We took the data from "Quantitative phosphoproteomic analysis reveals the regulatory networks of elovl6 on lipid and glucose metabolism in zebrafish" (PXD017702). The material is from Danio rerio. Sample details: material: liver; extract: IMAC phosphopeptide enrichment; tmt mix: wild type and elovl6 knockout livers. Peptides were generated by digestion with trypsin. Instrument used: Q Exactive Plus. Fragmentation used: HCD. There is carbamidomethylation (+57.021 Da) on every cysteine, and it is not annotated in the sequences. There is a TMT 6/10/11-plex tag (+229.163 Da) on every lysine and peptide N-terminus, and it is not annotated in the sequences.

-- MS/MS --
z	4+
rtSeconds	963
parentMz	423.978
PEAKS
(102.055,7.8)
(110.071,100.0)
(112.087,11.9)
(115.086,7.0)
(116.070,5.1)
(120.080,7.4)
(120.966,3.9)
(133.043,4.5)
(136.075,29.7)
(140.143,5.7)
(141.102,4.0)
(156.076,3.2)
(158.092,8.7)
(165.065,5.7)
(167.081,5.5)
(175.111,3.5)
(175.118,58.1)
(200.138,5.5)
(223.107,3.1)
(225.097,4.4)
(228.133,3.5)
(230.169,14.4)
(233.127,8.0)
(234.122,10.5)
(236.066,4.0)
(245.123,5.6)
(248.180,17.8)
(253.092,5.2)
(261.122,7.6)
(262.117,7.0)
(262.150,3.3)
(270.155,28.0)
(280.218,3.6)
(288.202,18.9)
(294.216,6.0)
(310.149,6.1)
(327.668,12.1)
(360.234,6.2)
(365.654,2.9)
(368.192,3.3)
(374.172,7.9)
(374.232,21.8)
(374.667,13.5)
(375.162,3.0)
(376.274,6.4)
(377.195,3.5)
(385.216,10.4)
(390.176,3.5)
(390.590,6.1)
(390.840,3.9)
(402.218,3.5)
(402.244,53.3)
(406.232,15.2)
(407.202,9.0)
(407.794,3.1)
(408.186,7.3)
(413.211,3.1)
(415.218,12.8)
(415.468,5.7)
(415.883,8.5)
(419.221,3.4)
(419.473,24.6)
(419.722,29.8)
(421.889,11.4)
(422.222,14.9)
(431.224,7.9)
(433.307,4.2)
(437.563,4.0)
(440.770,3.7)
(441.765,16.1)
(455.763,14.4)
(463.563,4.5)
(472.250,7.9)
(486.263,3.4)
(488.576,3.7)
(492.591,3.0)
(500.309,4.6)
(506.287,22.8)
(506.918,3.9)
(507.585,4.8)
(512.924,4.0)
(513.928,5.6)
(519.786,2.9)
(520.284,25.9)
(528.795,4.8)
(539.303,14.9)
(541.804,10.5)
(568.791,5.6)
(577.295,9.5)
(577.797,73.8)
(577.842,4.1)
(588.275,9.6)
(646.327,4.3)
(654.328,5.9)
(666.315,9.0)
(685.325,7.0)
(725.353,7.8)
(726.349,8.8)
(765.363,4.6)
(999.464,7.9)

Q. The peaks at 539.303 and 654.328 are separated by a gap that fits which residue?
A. Gap of 115.025 observed, consistent with residue mass 115.027 for aspartate (D).

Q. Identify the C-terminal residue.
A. It is arginine (R).

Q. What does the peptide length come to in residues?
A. 9 residues long.

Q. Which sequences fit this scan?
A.
#1 KCYEDHNLR [99%]

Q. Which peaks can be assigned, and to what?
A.
102.055	Imm-E
110.071	Imm-H
112.087	Imm-R-NH3
133.043	Imm-C(cam)
136.075	Imm-Y
158.092	y1-NH3
175.118	y1
200.138	int NL-CO
225.097	int DH-CO
228.133	int NL
230.169	whole tag
253.092	int DH
270.155	y4++
288.202	y2
294.216	b1++
327.668	y5++
374.232	b2++
385.216	y3-NH3
402.244	y3
419.473	p-H2O++++
419.722	p-NH3++++
431.224	b6+++
455.763	b3++
520.284	b4++
539.303	y4
568.791	b5-H2O++
577.797	b5++
646.327	b6++
654.328	y5
765.363	y6-H2O

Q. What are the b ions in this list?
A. b1, b2, b3, b4, b5 and b6.

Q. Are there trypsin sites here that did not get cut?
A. Uncut after K1; total 1.